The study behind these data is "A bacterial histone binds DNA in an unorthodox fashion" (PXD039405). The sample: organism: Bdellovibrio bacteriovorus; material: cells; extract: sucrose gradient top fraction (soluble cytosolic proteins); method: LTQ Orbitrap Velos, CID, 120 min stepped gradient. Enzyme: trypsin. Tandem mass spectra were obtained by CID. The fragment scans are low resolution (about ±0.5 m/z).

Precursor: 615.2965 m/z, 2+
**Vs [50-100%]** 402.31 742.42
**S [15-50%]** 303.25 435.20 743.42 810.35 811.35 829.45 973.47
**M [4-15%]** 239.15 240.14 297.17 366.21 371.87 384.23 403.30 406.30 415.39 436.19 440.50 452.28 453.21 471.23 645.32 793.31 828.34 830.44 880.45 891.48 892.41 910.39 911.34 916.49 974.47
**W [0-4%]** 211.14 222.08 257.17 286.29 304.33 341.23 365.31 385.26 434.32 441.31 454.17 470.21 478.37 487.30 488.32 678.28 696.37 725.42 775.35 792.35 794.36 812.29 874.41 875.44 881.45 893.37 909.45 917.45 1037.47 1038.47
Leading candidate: QQGSSPQDVGAR
Certainty: 99%
Formula: C48H80N18O20
Monoisotopic mass: 1228.5796 Da
Precursor mass error: -1.0 ppm
Explained intensity: 71%
Bonds covered: 7 of 11
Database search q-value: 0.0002
Protein match: Xanthine dehydrogenase accessory protein XdhC (B9G79_06130, A0A1Z3ND86)
Protein positions: 28-39
Species: Bdellovibrio bacteriovorus
Observed mass: 1228.578 Da
What each peak is: 239.15 b2-H2O, 257.17 b2, 297.17 b3-NH3, 303.25 y3, 371.87 y7++, 402.31 y4, 403.30 y4 iso1, 470.21 b5-H2O, 471.23 b5-NH3, 487.30 y10++, 645.32 y6, 696.37 b7-NH3, 725.42 y7-NH3, 742.42 y7, 743.42 y7 iso1, 810.35 b8-H2O, 828.34 b8, 829.45 y8, 830.44 y8 iso1, 909.45 b9-H2O, 910.39 b9-NH3, 911.34 b9-NH3 iso1, 916.49 y9, 917.45 y9 iso1, 973.47 y10, 974.47 y10 iso1, 1037.47 b11-H2O